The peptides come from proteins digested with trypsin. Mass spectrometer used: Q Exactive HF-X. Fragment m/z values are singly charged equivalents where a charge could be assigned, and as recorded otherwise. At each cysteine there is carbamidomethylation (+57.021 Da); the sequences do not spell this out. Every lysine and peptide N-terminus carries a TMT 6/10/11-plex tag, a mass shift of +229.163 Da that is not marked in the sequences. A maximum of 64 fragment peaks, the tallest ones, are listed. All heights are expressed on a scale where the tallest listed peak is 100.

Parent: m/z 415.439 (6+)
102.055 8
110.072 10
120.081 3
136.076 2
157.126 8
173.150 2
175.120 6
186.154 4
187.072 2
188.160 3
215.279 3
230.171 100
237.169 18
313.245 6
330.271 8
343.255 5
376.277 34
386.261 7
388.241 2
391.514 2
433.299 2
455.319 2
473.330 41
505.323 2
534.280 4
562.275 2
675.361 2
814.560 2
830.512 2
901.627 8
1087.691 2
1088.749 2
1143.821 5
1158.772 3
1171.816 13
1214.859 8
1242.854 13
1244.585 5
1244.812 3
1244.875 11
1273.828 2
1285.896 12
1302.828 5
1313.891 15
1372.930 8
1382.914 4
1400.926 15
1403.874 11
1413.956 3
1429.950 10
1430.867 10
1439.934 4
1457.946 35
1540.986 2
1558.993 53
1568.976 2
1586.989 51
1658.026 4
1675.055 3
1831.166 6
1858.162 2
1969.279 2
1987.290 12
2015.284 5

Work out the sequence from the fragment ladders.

Given a precursor m/z of 415.439 and a charge of 6+, the neutral mass equals 2486.590 Da.

In the y series, reading runs from the C-terminus and begins at water plus a proton (19.018):
y1 376.277: +357.259 = K(+229.16)
y2 473.330: +97.053 = P
y4 901.627: +428.297 = a gap that fits A + K(+229.16) (order open)
y? 1087.691: +186.064 = a gap that fits W, or A + D, or E + G (order open)
Between the last y ion and the whole peptide (MH+): 1399.91 = a gap, left open

b ions in order from the N-terminus, measured from a proton (1.007):
b1 343.255: +342.248 = L/I with the terminal +229.16
b3 814.560: +471.305 = a gap that fits K(+229.16) + N (order open)
b4 1171.816: +357.256 = K(+229.16)
b5 1242.854: +71.038 = A
b6 1313.891: +71.037 = A
b7 1400.926: +87.035 = S
b8 1457.946: +57.020 = G
b9 1586.989: +129.043 = E
b10 1658.026: +71.037 = A
b11 2015.284: +357.258 = K(+229.16)
The gap from the last b ion to the whole peptide (MH+, less water) is 454.30, which corresponds to a gap that fits K(+229.16) + P (order open)

These singly charged ions give only part of the sequence: L(471.305 Da)KAASGEAKPK. Read L as L or I.

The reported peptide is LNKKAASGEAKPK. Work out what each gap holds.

471.305: NK[TMT6plex], 471.301 by calculation
Peptide mass: 2486.592 Da (calculated).

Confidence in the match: 99%
Interpreted peaks: 376.277 is y1, 473.330 is y2, 237.169 is y2 2+, 901.627 is y4, 1087.691 is y6, 343.255 is b1, 814.560 is b3, 1171.816 is b4, 1242.854 is b5, 1313.891 is b6, 1400.926 is b7, 1457.946 is b8, 1586.989 is b9, 1658.026 is b10, 2015.284 is b11, 455.319 is y2-H2O, 1382.914 is b7-H2O, 1439.934 is b8-H2O, 1568.976 is b9-H2O, 1143.821 is a4, 1214.859 is a5, 1285.896 is a6, 1372.930 is a7, 1429.950 is a8, 1558.993 is a9, 1987.290 is a11, 187.072 is GE internal, 102.055 is immonium E, 230.171 is intact tag